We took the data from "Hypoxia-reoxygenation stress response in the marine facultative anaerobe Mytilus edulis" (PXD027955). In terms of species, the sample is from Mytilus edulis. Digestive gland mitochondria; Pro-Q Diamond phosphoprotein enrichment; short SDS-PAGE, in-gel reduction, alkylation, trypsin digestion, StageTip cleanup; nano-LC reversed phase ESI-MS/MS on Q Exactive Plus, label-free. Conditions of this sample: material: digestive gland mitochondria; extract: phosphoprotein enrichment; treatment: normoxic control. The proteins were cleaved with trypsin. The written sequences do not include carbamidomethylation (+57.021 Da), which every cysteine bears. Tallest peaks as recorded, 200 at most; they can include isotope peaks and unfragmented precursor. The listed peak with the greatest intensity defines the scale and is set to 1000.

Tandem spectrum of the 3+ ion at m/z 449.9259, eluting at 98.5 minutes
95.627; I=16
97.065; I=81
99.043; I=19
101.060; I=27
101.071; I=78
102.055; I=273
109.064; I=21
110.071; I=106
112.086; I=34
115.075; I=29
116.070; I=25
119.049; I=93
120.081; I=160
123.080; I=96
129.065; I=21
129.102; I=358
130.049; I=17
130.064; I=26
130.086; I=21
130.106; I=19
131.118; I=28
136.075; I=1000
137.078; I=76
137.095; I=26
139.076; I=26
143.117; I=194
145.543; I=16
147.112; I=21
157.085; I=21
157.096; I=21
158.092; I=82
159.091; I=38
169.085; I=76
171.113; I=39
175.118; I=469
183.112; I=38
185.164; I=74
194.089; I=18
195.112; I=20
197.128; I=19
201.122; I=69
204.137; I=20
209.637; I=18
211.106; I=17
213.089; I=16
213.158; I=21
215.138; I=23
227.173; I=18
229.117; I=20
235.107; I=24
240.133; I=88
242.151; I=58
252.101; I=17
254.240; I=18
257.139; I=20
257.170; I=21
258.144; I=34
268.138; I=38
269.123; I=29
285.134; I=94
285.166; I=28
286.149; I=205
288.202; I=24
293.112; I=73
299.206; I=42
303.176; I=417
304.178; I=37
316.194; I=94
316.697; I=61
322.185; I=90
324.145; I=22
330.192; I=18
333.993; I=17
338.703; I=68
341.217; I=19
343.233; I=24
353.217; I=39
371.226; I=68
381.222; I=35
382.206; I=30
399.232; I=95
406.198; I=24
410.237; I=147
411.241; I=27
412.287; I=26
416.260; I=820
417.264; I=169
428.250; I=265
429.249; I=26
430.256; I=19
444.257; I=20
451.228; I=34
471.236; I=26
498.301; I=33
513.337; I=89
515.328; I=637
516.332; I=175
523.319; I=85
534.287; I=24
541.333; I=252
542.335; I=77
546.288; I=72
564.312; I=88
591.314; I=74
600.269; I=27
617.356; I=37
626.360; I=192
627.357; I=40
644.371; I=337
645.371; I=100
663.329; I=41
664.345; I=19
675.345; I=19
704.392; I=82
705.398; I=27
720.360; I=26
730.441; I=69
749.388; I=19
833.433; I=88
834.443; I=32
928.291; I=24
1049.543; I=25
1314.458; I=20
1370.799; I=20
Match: GLKEIYEVLQR
P(correct): 99%
Mods: none
Formula: C61H102N16O18
Calculated mass: 1346.7558 Da
Matched intensity: 70%
Organism: Mytilus edulis
Order not fixed by the main ion series: G1-L2
Assignments:
* 101.071 = imm Q
* 102.055 = imm E
* 112.086 = imm R-NH3
* 136.075 = imm Y
* 137.078 = imm Y isotope
* 143.117 = a2+
* 158.092 = y1-NH3+
* 171.113 = b2+
* 175.118 = y1+
* 185.164 = internal VL-CO
* 201.122 = internal EV-CO
* 211.106 = internal EV-H2O
* 213.158 = internal VL
* 229.117 = internal EV
* 240.133 = internal KE-H2O
* 242.151 = internal LQ
* 258.144 = internal KE
* 285.166 = y2-H2O+
* 286.149 = y2-NH3+
* 293.112 = internal YE
* 299.206 = b3+
* 303.176 = y2+
* 304.178 = y2+ isotope
* 341.217 = internal VLQ
* 353.217 = internal LKE-H2O
* 371.226 = internal LKE
* 399.232 = y3-NH3+
* 406.198 = internal EIY
* 410.237 = b4-H2O+
* 411.241 = b4-H2O+ isotope
* 416.260 = y3+
* 417.264 = y3+ isotope
* 428.250 = b4+
* 429.249 = b4+ isotope
* 498.301 = y4-NH3+
* 513.337 = a5+
* 515.328 = y4+
* 516.332 = y4+ isotope
* 523.319 = b5-H2O+
* 534.287 = internal KEIY
* 541.333 = b5+
* 542.335 = b5+ isotope
* 626.360 = y5-H2O+
* 644.371 = y5+
* 645.371 = y5+ isotope
* 704.392 = b6+
* 705.398 = b6+ isotope
* 833.433 = b7+
* 834.443 = b7+ isotope